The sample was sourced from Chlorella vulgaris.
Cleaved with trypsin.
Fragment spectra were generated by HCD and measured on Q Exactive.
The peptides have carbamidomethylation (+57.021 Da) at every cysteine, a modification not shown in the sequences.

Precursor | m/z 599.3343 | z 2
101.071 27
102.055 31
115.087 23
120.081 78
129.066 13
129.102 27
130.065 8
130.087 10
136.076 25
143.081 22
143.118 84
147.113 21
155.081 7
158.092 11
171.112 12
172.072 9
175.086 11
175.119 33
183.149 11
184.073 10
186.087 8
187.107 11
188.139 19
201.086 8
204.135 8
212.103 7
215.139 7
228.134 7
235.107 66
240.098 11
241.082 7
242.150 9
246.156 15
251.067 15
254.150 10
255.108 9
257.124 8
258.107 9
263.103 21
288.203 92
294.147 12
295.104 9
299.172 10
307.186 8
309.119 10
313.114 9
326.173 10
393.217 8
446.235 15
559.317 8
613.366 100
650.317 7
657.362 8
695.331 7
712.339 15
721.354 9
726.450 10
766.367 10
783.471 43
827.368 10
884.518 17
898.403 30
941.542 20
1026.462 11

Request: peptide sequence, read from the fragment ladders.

The neutral mass is 1196.654 Da for the 2+ precursor at m/z 599.3343.

y ladder as read from the C-terminus, with water plus a proton (19.018) as the base:
y1 175.119: +156.101 = R
y2 288.203: +113.084 = L/I
y ion 613.366: +325.163 = a gap, not read here
y ion 726.450: +113.084 = L/I
y ion 783.471: +57.021 = G
y ion 884.518: +101.047 = T
y ion 941.542: +57.024 = G
Last y -> MH+ (whole peptide): 256.12 = a mass that would fit Q + Q

Beginning at a proton (1.007), read the b ions from the N-terminus:
b2 143.081: +142.074 = a mass that would fit A + A
b3 257.124: +114.043 = N

Combined: <142.074>NGTGL<325.163>LR. These steps give only the mass of each gap. Mass does not tell L from I, so L stands for either.

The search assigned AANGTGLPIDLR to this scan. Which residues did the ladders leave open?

142.074 Da is AA, whose residues add up to 142.074.
325.163 Da is PID, whose residues add up to 325.164.
The peptide's calculated mass is 1196.651 Da.

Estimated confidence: 0.99
Ions assigned:
m/z 175.12: y1
m/z 288.20: y2
m/z 613.37: y5
m/z 726.45: y6
m/z 783.47: y7
m/z 884.52: y8
m/z 941.54: y9
m/z 143.08: b2
m/z 257.12: b3
m/z 158.09: y1-NH3
m/z 240.10: b3-NH3
m/z 115.09: a2
m/z 326.17: int(PID)